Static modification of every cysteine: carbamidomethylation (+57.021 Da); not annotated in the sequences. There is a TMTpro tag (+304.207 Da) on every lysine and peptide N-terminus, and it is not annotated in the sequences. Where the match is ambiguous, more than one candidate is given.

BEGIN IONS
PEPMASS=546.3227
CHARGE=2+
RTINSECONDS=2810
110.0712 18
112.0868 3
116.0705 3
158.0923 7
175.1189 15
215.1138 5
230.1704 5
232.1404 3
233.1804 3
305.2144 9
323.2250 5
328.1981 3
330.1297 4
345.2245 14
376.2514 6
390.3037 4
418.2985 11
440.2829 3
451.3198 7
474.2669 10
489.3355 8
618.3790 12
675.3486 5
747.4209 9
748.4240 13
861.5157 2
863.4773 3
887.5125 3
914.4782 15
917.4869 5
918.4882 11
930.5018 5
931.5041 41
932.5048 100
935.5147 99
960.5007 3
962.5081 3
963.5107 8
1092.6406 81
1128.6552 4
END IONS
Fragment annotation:
m/z 175.12: y1 +R
m/z 232.14: y2 +G
m/z 345.22: y3 +L
m/z 474.27: y4 +E
m/z 418.30: b1 +L
m/z 489.34: b2 +A
m/z 618.38: b3 +E
m/z 747.42: b4 +E
m/z 158.09: y1-NH3
m/z 215.11: y2-NH3
m/z 328.20: y3-NH3
m/z 390.30: a1
m/z 112.09: Imm-R-NH3
m/z 305.21: cleaved tag
Interpretation: LAEELGR
Confidence in the match: good, 95%
Lower-ranked matches: IAEELGR - speculative, 5%
Leucine and isoleucine cannot be told apart here.
Calculated mass: 1090.6307 Da
Precursor error: +0.1 ppm
Intensity explained: 20%
Cleavages seen: 6 of 6
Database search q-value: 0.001

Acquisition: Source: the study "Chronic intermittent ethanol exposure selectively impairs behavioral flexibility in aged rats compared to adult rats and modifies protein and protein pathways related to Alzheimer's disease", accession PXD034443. Sample organism: Rattus norvegicus. Sample conditions: material: hippocampus; time: aged (70 weeks old at start); tmt mix: ethanol gavage and water gavage rats; fraction: 19. Enzyme used for proteolysis: trypsin. What were the spectra measured on? Q Exactive HF.